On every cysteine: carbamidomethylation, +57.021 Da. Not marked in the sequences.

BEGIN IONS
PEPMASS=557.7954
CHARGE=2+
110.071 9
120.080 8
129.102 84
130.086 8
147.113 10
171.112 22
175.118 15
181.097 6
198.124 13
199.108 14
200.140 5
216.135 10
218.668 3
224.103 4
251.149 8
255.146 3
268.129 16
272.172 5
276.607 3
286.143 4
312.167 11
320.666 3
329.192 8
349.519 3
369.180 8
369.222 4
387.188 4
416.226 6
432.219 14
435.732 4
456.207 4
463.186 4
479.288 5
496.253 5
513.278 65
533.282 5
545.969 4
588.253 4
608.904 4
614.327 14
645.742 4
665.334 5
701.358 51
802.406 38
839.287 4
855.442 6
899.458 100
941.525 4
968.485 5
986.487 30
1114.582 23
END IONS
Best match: KSPTSTPSPGR (98%)
PTMs: none
Elemental formula: C46H79N15O17
Mass error: -1.4 ppm
Share of listed intensity explained: 59%
Backbone bonds with an ion: 9 of 10
Species: Mus musculus
Residues whose order the peaks leave open: P9-G10
Marked peaks:
175.118	y1
198.124	b2-H2O
199.108	b2-NH3
216.135	b2
312.167	y3-NH3
329.192	y3
387.188	int PTST
416.226	y4
496.253	y5-NH3
513.278	y5
614.327	y6
701.358	y7
802.406	y8
899.458	y9
968.485	y10-H2O
986.487	y10
1114.582	parent

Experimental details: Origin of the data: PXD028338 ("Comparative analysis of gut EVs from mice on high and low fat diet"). Taxon: Mus musculus. Conditions of this sample: material: small intestine-derived extracellular vesicles; treatment: high-fat diet; extract: ultracentrifugation and sucrose cushion EV pellet. The protease used was trypsin. Measurements were performed with Q Exactive HF as the instrument.